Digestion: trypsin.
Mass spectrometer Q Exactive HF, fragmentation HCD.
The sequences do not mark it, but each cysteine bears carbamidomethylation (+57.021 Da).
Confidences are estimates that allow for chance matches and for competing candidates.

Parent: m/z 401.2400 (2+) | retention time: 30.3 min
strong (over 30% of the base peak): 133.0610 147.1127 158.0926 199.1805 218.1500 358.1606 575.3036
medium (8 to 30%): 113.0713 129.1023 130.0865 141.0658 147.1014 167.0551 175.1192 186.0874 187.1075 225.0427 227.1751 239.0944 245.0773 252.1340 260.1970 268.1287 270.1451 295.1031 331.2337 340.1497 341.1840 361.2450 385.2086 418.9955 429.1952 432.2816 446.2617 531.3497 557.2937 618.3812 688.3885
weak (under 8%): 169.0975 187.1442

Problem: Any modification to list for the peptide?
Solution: No modifications to list.

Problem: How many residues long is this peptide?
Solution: The peptide is 7 residues long.

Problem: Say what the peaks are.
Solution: [(147.1127, "y1+"), (218.1500, "y2+"), (331.2337, "y3+"), (446.2617, "y4+"), (575.3036, "y5+"), (688.3885, "y6+"), (227.1751, "b2+"), (129.1023, "y1-H2O+"), (130.0865, "y1-NH3+"), (557.2937, "y5-H2O+"), (199.1805, "a2+"), (245.0773, "internal ED"), (340.1497, "internal IED-H2O"), (358.1606, "internal IED"), (429.1952, "internal EDLA")]

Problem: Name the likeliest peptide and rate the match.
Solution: LIEDLAK 99%